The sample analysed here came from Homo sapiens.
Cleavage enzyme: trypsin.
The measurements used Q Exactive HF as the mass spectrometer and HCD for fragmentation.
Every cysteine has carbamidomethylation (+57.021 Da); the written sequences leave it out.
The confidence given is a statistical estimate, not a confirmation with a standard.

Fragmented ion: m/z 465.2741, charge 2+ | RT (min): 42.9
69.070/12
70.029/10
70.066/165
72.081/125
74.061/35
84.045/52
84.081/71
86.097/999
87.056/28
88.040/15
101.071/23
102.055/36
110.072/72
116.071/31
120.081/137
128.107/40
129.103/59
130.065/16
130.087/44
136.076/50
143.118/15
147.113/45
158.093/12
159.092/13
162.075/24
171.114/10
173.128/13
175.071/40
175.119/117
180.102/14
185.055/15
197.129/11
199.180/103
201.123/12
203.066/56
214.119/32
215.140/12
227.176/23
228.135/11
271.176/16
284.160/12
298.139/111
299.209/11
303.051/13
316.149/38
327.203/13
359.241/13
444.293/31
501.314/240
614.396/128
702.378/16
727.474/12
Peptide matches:
* DSLLGGVLR, 99%
Mods: none | Molecular formula: C40H72N12O13 | Calculated mass: 928.5342 Da | Mass error: -0.6 ppm | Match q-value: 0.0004 | Species: Homo sapiens | Neutral mass: 928.534 Da | Residues the ladder does not order: D1-S2, G6-L8
Peaks accounted for: imm(L/I) 86.097 | y5 501.314 | y6 614.396 | imm(V) 72.081 | y1 175.119 | b3-18 298.139 | internal LL-28 199.180 | b2 203.066 | a2 175.071 | b3 316.149 | internal GGV 214.119 | y4 444.293 | internal LL 227.176 | y2-17 271.176 | internal LG-28 143.118 | b2-18 185.055 | a1 88.040 | internal LGGV 327.203 | internal SL-28 173.128 | y7 727.474 | y1-17 158.093 | internal SL 201.123 | internal LGG 228.135 | internal LG 171.114